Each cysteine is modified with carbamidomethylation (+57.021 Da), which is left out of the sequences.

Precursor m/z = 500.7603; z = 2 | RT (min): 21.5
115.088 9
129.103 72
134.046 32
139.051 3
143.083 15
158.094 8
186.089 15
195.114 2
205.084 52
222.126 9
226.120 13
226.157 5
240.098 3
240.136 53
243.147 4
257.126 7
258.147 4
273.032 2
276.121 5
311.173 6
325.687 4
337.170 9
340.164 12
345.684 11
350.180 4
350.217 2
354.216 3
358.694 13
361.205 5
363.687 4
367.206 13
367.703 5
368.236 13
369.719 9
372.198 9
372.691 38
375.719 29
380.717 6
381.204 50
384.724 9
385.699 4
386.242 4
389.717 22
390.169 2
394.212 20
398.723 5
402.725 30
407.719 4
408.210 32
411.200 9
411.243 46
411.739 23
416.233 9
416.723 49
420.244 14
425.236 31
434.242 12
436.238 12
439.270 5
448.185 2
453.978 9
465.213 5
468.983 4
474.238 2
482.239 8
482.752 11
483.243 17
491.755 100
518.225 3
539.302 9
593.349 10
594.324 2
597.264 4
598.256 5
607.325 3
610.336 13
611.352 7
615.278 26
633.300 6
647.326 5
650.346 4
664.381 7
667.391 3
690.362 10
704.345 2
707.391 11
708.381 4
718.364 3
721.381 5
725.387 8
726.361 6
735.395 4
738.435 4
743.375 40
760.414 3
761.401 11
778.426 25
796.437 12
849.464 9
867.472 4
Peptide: EKKPQNAAD
Probability correct: 0.99
Formula: C41H69N13O16; Theoretical neutral mass: 999.4985 Da; Matched intensity: 41%; Protein: Complement component C1q receptor (CD93, Q9NPY3); Taxon: Homo sapiens; Measured neutral mass: 999.506 Da
Marked peaks: 134.046 y1, 205.084 y2, 276.121 y3, 390.169 y4, 518.225 y5, 615.278 y6, 743.375 y7, 436.238 y8^2+, 258.147 b2, 386.242 b3, 611.352 b5, 796.437 b7, 398.723 b7^2+, 867.472 b8, 434.242 b8^2+, 597.264 y6-18, 598.256 y6-17, 240.136 b2-18, 368.236 b3-18, 593.349 b5-18, 594.324 b5-17, 707.391 b6-18, 708.381 b6-17, 778.426 b7-18, 389.717 b7-18^2+, 849.464 b8-18, 425.236 b8-18^2+, 491.755 parent-18^2+, 257.126 internal-NAA, 340.164 internal-PQN, 354.216 internal-KPQ, 411.200 internal-PQNA, 482.239 internal-PQNAA

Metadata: The biological material was derived from Homo sapiens. Frag. method: HCD.